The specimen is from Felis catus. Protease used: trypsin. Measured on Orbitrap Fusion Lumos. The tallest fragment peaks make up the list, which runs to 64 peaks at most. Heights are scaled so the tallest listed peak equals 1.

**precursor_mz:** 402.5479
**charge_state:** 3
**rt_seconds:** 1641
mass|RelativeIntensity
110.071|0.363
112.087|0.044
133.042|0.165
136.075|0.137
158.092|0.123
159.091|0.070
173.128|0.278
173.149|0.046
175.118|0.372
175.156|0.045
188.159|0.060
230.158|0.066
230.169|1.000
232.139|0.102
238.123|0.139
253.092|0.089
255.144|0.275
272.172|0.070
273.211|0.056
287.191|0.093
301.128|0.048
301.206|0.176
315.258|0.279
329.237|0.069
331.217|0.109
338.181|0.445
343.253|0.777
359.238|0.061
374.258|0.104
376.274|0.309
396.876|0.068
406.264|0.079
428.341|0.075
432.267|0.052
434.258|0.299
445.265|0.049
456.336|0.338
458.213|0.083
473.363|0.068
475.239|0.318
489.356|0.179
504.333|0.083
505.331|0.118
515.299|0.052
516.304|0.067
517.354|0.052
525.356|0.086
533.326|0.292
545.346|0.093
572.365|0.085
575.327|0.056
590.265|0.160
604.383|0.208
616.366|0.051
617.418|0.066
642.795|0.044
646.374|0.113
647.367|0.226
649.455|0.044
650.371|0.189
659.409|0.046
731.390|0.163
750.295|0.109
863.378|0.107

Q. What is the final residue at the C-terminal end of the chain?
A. Arginine, symbol R.

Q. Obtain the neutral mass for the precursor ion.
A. Evaluating 3 × (m/z − 1.00728) gives 1204.622 Da.

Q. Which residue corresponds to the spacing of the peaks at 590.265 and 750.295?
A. They sit 160.030 apart, and that matches cysteine (C) with carbamidomethylation (residue mass 160.031).

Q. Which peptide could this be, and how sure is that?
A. {"(+229.16)-LLC(+57.02)DHYR": 0.99}

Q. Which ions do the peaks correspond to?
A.
110.07 → imm H
112.09 → imm R-NH3
133.04 → imm C(cam)
136.08 → imm Y
158.09 → y1-NH3
175.12 → y1
230.17 → whole tag
238.12 → y3++
253.09 → internal DH
301.13 → internal HY
315.26 → a1
338.18 → y2
343.25 → b1
428.34 → a2
456.34 → b2
458.21 → y3-NH3
475.24 → y3
590.27 → y4
616.37 → b3
731.39 → b4
750.30 → y5
863.38 → y6

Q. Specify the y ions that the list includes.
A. y1, y2, y3, y4, y5 and y6.

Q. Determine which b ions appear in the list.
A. b1, b2, b3 and b4.

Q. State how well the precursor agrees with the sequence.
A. The theoretical m/z is 402.5481, which gives an error of -0.6 ppm.

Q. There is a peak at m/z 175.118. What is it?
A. m/z 175.118 represents y1, namely the last residue (R), charge 1+.